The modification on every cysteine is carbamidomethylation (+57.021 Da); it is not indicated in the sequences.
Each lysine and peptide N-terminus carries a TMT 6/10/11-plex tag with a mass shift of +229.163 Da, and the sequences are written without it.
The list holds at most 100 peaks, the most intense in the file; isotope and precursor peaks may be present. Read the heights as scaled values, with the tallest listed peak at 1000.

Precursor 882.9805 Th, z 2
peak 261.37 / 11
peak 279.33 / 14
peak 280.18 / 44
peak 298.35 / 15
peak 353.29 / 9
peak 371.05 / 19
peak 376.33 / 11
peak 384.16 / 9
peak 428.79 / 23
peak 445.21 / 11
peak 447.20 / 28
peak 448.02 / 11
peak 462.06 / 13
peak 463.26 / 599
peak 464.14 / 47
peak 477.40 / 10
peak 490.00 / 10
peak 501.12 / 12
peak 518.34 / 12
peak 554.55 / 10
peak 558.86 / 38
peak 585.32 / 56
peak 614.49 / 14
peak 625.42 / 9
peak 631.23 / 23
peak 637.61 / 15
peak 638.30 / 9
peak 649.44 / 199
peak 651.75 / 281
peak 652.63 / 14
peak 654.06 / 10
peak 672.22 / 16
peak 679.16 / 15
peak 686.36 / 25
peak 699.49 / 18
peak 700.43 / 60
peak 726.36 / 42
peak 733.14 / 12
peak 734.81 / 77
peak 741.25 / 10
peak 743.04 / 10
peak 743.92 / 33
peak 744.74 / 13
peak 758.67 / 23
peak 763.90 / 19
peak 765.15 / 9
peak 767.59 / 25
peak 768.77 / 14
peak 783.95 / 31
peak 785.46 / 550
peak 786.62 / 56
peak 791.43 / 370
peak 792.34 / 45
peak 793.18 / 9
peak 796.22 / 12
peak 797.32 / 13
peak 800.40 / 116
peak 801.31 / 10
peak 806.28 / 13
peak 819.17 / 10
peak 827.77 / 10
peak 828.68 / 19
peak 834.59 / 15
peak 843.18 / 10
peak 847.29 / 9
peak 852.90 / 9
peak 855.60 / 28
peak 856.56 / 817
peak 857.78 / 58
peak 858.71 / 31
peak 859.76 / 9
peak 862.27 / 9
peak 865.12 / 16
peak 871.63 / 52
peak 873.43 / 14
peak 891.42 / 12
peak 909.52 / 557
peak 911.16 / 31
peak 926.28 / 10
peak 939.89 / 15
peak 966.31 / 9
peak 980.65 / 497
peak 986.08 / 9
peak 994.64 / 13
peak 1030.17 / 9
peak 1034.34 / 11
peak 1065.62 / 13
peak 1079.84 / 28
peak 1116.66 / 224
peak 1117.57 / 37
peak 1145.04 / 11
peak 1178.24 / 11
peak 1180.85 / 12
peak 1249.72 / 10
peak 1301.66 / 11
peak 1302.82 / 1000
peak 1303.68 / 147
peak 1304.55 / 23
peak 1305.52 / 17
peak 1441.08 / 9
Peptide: AANVTVAPYWPSLF
ID confidence: 0.99
Alternative assignments: n/a
PTMs: only the fixed ones
Calculated mass: 1763.9449 Da
Intensity explained: 69%
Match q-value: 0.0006
Termini: one end was not made by the enzyme
Annotation: y4 = 463.26; y5 = 649.44; y7 = 909.52; y8 = 980.65; b4 = 585.32; b5 = 686.36; b6 = 785.46; b7 = 856.56; b9 = 1116.66; b10 = 1302.82; y5-18 = 631.23; b6-18 = 767.59; y4 isotope = 464.14; b6-18 isotope = 768.77; b6 isotope = 786.62; b9 isotope = 1117.57; b10 isotope = 1303.68

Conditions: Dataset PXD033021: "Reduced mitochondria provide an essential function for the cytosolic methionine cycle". The analysed material came from Paratrimastix pyriformis. Recorded for this sample: material: cells; tmt channels: differential centrifugation subcellular fractions (LOPIT). The enzyme used for digestion was trypsin. Fragment spectra were generated by CID and measured on Orbitrap Fusion. Fragment m/z values are accurate only to about 0.5.